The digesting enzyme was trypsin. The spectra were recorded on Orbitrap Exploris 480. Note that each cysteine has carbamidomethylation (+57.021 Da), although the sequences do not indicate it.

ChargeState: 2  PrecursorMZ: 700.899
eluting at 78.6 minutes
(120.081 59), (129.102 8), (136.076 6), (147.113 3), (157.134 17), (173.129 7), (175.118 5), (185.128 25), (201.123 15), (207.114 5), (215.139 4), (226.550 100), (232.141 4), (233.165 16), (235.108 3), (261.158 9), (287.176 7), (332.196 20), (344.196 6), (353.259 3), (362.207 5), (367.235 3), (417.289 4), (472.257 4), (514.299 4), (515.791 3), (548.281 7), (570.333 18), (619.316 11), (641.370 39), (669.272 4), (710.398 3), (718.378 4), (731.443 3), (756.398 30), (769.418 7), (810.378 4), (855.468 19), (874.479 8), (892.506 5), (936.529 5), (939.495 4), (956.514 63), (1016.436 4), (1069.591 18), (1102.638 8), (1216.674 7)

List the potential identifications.
ALFITVDAPQLGR 99%

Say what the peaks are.
120.081	immonium F
157.134	a2
173.129	TV-CO internal
175.118	y1
185.128	b2
201.123	TV internal
215.139	IT internal
232.141	y2
233.165	LF-CO internal
261.158	LF internal
332.196	b3
344.196	FIT-H2O internal
362.207	FIT internal
570.333	y5
641.370	y6
756.398	y7
855.468	y8
939.495	y9-NH3
956.514	y9
1069.591	y10
1216.674	y11

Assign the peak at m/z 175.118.
For m/z 175.118, the assignment is y1: the last residue (R), charge 1+.

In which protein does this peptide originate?
L-lactate dehydrogenase (cytochrome) (DAEQUDRAFT_722897, A0A165SNA6, Daedalea quercina), residues 262 to 274; it is shared, with other genes numbering 1.